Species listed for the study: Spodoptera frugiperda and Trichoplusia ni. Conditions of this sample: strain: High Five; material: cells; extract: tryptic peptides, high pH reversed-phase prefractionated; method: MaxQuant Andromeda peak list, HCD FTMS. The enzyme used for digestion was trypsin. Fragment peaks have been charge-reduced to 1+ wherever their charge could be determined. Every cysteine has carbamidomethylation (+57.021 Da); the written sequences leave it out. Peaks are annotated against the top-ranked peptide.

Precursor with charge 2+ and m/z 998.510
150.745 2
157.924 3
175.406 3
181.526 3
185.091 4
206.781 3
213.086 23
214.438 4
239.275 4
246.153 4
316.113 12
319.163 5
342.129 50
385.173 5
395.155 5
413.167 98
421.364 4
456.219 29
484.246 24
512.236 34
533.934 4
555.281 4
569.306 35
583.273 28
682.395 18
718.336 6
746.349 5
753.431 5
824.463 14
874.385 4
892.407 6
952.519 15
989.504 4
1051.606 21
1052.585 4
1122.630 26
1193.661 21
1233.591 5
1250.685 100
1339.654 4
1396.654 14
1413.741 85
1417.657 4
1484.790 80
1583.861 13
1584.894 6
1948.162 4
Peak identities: y3 at 319.163; y4 at 456.219; y5 at 569.306; y6 at 682.395; y7 at 753.431; y8 at 824.463; y9 at 952.519; y10 at 1051.606; y11 at 1122.630; y12 at 1193.661; y13 at 1250.685; y14 at 1413.741; y15 at 1484.790; y16 at 1583.861; b2 at 213.086; b3 at 342.129; b4 at 413.167; b5 at 512.236; b6 at 583.273; b7 at 746.349; b9 at 874.385; b4-H2O at 395.155; a2 at 185.091; a4 at 385.173; a6 at 555.281; p-H2O(2+) at 989.504; internal DEA at 316.113
What it could be: {"PDEAVAYGAAVQAAILHGDK": "near certain"}
Calculated mass: 1995.0062 Da
Explained intensity: 87%
Cleavages seen: 16 of 19
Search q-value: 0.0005
Precursor neutral mass: 1995.005 Da
Cleavage: one end was not made by the enzyme